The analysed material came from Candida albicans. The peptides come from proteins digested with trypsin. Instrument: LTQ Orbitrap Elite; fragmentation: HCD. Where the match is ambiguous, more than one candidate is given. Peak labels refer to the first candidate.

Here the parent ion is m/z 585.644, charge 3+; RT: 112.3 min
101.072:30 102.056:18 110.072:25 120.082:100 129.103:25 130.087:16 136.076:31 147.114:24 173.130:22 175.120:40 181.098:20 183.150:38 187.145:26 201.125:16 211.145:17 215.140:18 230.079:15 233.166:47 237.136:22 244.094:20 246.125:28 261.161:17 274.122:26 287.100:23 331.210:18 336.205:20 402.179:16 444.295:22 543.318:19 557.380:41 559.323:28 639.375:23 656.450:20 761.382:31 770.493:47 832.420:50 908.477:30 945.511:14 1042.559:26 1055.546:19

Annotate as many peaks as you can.
* 175.120 = y1
* 559.323 = y5
* 761.382 = y7
* 832.420 = y8
* 945.511 = y9
* 1042.559 = y10
* 274.122 = b2
* 402.179 = b3
* 246.125 = a2
* 101.072 = imm(Q)
* 102.056 = imm(E)

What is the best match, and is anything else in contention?
SWQPTIPIASDAELAR
P(correct): 0.99

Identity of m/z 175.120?
The ion y1 accounts for m/z 175.120: the last residue (R), charge 1+.

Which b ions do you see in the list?
b2 and b3.

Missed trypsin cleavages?
The peptide contains none.